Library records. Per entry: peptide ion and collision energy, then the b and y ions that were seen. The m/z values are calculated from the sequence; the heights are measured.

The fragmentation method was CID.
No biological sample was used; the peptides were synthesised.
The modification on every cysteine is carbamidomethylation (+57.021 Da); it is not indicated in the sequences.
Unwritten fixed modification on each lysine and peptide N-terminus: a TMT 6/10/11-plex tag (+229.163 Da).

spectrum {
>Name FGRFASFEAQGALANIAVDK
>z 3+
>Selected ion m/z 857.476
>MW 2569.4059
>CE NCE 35
peak_mz,Height (%),Annotation
376.276,28,y1
377.239,6,b1
491.303,15,y2
521.787,1,b7²⁺
572.350,3,y9²⁺
586.309,12,b8²⁺
590.371,23,y3
621.827,5,b9²⁺
661.408,57,y4
685.856,19,b10²⁺
700.409,1,y12²⁺
714.367,29,b11²⁺
737.430,1,b4
749.886,44,b12²⁺
774.492,15,y5
806.428,36,b13²⁺
808.467,3,b5
838.464,7,y14²⁺
841.946,27,b14²⁺
888.535,26,y6
895.499,1,b6
898.968,100,b15²⁺
955.510,80,b16²⁺
959.572,22,y7
991.033,48,y17²⁺
1040.562,23,b18²⁺
1042.567,3,b7
1072.656,10,y8
1098.076,35,b19²⁺
1143.693,3,y9
1171.610,8,b8
1200.715,8,y10
1242.647,4,b9
1370.705,4,b10
1399.811,2,y12
1427.727,1,b11
1498.764,3,b12
1611.848,2,b13
1682.885,2,b14
}

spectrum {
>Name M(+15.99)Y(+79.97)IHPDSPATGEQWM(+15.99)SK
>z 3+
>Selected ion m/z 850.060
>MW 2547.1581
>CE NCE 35
peak_mz,Height (%),Annotation
305.675,2,y3²⁺
376.276,26,y1
377.206,8,b1
398.715,2,y4²⁺
435.693,12,b4²⁺
462.744,4,y5²⁺
463.308,16,y2
484.219,3,b5²⁺
527.265,3,y6²⁺
541.733,32,b6²⁺
555.776,7,y7²⁺
585.249,19,b7²⁺
606.300,7,y8²⁺
610.343,17,y3
620.235,7,b2
633.775,9,b8²⁺
641.819,6,y9²⁺
669.294,24,b9²⁺
690.345,17,y10²⁺
719.817,19,b10²⁺
733.319,35,b3
748.328,12,b11²⁺
791.374,21,y12²⁺
796.422,100,y4
812.849,49,b12²⁺
839.901,33,y13²⁺
870.378,30,b4
876.879,31,b13²⁺
908.430,5,y14²⁺
924.481,8,y5
967.431,6,b5
969.918,10,b14²⁺
1043.436,13,b15²⁺
1053.524,11,y6
1082.458,17,b6
1086.487,8,y16²⁺
1110.545,27,y7
1169.490,8,b7
1211.593,17,y8
1266.543,5,b8
1282.630,5,y9
1337.580,3,b9
1379.683,6,y10
1438.628,1,b10
1466.715,13,y11
1581.742,1,y12
1624.692,2,b12
}

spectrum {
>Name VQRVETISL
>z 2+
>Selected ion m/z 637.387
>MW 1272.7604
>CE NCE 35
peak_mz,Height (%),Annotation
219.134,9,y2
329.239,7,b1
421.258,35,b5²⁺
457.297,15,b2
471.782,37,b6²⁺
473.272,1,y8²⁺
528.324,80,b7²⁺
562.308,1,y5
571.840,100,b8²⁺
613.398,5,b3
712.467,2,b4
817.478,5,y7
841.509,7,b5
942.557,11,b6
945.536,16,y8
1055.641,19,b7
1142.673,1,b8
}

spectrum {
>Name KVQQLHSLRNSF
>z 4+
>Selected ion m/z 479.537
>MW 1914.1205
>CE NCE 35
peak_mz,Height (%),Annotation
166.086,4,y1
253.118,1,y2
294.218,3,b1²⁺
343.752,13,b2²⁺
362.193,1,y6²⁺
398.257,27,b6³⁺
407.781,38,b3²⁺
410.551,1,y10³⁺
427.268,28,b7³⁺
430.722,17,y7²⁺
464.962,5,b8³⁺
471.810,57,b4²⁺
487.264,1,y8²⁺
516.996,5,b9³⁺
523.262,7,y4
528.352,100,b5²⁺
551.294,2,y9²⁺
555.010,8,b10³⁺
584.021,12,b11³⁺
587.428,18,b1
596.882,7,b6²⁺
636.346,14,y5
640.398,3,b7²⁺
664.857,1,y11²⁺
696.940,1,b8²⁺
723.378,50,y6
860.437,13,y7
}